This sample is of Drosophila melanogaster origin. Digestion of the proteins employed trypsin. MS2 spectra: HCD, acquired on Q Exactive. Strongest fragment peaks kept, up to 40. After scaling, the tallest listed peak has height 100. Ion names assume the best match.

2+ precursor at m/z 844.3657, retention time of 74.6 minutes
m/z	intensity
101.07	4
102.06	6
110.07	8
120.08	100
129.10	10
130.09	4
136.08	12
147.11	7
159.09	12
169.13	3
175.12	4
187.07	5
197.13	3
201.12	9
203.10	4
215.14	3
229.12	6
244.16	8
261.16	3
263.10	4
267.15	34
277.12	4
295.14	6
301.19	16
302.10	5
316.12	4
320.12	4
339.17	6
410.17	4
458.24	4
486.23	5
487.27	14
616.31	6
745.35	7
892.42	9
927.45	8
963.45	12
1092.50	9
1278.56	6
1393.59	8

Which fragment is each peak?
ion	m/z
y1 +K	147.11
y2 +P	244.16
y3 +G	301.19
y4 +W	487.27
y5 +E	616.31
y6 +E	745.35
y7 +F	892.42
y8 +A	963.45
y9 +E	1092.50
y11 +GE	1278.56
y12 +D	1393.59
b2 +FF	295.14
b3 +D	410.17
y1-H2O	129.10
y1-NH3	130.09
a2	267.15
internal GE	187.07
internal FD	263.10
internal FE	277.12
internal DGE	302.10
internal FDG	320.12
immonium E	102.06
immonium F	120.08
immonium W	159.09

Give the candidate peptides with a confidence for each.
FFDGEEAFEEWGPK
Probability correct: 0.99
Alternatives: -